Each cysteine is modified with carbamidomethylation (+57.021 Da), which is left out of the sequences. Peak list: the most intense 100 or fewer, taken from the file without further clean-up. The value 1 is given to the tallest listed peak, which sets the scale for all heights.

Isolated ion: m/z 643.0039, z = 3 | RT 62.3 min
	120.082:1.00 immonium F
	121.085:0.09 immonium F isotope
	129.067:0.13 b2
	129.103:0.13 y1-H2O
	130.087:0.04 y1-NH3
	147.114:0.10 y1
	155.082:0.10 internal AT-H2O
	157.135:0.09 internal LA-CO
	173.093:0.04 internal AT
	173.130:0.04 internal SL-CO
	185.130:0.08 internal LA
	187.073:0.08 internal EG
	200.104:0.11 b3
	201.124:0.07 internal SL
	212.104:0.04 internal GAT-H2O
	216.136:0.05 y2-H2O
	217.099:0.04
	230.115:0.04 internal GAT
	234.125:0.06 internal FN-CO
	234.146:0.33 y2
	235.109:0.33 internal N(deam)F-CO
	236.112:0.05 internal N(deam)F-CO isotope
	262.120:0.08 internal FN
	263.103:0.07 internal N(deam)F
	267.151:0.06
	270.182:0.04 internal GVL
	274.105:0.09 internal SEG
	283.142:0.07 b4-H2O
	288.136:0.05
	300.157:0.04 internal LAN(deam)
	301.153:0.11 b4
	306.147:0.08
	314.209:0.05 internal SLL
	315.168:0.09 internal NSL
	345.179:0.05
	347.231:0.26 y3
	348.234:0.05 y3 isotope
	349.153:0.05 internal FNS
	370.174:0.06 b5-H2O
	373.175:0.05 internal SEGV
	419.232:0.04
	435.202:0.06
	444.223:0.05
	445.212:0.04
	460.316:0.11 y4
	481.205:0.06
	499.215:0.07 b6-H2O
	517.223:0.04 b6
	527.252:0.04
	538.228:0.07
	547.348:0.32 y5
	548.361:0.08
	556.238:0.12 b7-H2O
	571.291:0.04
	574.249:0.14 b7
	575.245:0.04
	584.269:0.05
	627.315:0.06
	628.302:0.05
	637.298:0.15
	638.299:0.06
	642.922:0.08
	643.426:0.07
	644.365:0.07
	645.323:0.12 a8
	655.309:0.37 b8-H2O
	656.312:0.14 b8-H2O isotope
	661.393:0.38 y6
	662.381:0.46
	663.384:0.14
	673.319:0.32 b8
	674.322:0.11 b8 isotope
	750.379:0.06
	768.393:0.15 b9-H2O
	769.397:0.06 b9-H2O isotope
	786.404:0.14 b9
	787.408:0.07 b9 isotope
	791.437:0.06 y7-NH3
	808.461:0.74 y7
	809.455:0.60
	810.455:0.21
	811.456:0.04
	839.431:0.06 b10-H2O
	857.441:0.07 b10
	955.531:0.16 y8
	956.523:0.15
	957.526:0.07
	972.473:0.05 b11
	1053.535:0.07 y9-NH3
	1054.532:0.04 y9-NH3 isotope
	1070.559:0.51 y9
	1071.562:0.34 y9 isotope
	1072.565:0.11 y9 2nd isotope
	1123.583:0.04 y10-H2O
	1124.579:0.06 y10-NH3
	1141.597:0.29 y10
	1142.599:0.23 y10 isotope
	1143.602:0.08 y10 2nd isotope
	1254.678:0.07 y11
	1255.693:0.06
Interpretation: AGATSEGVLAN(deam)FFNSLLSK - confident
Modified residues: deamidation on N11 | Calculated monoisotopic mass: 1925.9735 Da | Precursor mass error: +8.5 ppm | Matched intensity: 75% | Bond coverage: 16 of 18 | Residues whose order the peaks leave open: A1-G2, S5-E6

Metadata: Species: Homo sapiens. Protein cleavage by trypsin. Fragmentation mode: HCD.